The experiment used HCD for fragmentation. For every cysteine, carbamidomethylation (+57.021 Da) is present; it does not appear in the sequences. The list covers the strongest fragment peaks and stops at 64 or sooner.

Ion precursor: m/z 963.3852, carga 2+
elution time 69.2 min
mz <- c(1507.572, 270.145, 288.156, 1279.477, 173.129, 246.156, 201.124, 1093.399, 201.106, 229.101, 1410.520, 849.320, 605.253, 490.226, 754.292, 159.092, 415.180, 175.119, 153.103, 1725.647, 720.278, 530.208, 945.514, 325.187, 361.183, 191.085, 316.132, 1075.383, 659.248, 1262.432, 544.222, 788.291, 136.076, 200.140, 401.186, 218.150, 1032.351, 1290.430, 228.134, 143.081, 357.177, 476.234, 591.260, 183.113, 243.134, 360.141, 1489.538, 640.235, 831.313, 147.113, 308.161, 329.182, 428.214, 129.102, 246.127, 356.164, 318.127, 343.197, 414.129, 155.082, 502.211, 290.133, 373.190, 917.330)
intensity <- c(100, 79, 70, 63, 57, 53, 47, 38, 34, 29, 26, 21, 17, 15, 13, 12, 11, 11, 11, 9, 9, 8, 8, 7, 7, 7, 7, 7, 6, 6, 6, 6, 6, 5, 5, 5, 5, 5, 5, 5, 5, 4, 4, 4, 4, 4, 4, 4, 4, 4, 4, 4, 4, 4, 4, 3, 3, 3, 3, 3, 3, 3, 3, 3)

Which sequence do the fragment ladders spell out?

With m/z 963.3852 and charge 2+, the precursor has a neutral mass of 1924.756 Da.

y series, C-terminal end first, starting from the mass of water plus a proton (19.018):
y1 175.119: +156.101 = R
y2 246.156: +71.037 = A
y3 361.183: +115.027 = D
y4 490.226: +129.043 = E
y5 605.253: +115.027 = D
y6 720.278: +115.025 = D
y7 849.320: +129.042 = E
y9 1093.399: +244.079 = a gap that fits D + E, or M(+15.99) + P (order open)
y10 1279.477: +186.078 = W
y11 1410.520: +131.043 = M
y12 1507.572: +97.052 = P
y14 1725.647: +218.075 = a gap that fits A + M(+15.99), or M + S (order open)
From the end of the y ladder to the whole peptide (MH+): 200.12 = a gap that fits L/I + S, or T + V (order open)

From the N-terminus, the b series, with one proton (1.007) as its origin:
b2 201.124: +200.117 = a gap that fits L/I + S, or T + V (order open)
b3 288.156: +87.032 = S

From b 288.156, y 1507.572 and the neutral mass: 131.04 = M

Putting the steps together: {200.117}SMPMW{244.079}EDDEDAR. This is not a full sequence.

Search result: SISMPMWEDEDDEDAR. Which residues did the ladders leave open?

SI weighs 200.116, for the gap of 200.117.
ED weighs 244.070, for the gap of 244.079.
Whole peptide: calculated 1924.746 Da, measured 1924.756.

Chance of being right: 0.99
Annotation: immonium W 159.092, a2+ 173.129, y1+ 175.119, b2-H2O+ 183.113, MP-CO internal 201.106, b2+ 201.124, MP internal 229.101, y2+ 246.156, b3-H2O+ 270.145, b3+ 288.156, MW-CO internal 290.133, WE internal 316.132, MW internal 318.127, MPM internal 360.141, y3+ 361.183, b4-H2O+ 401.186, PMW internal 415.180, y4+ 490.226, PMWE internal 544.222, y5+ 605.253, y10++ 640.235, PMWED internal 659.248, y6+ 720.278, y12++ 754.292, PMWEDE internal 788.291, y7-H2O+ 831.313, y7+ 849.320, y9-H2O+ 1075.383, y9+ 1093.399, y10-NH3+ 1262.432, y10+ 1279.477, y11+ 1410.520, y12-H2O+ 1489.538, y12+ 1507.572, y14+ 1725.647